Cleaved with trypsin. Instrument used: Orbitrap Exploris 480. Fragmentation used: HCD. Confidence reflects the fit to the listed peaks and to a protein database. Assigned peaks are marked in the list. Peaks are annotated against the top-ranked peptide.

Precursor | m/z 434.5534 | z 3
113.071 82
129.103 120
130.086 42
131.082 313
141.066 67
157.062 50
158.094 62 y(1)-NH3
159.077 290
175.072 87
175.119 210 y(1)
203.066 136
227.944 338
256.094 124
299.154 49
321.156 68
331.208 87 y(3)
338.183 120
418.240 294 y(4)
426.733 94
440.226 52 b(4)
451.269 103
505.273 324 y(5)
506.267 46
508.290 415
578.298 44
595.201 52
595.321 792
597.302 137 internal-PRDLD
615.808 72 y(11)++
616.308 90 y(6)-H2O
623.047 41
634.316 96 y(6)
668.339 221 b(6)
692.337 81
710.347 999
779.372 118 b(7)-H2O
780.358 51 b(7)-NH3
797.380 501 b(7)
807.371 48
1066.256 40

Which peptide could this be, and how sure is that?
APRDLDESSGVR
Assignment confidence: confident, 99%
Further peaks fit a co-eluting peptide: ASDSGLYR [z=2] - 159.077 (b(2)); 338.183 (y(2)); 451.269 (y(3)); 508.290 (y(4)); 595.321 (y(5)); 710.347 (y(6))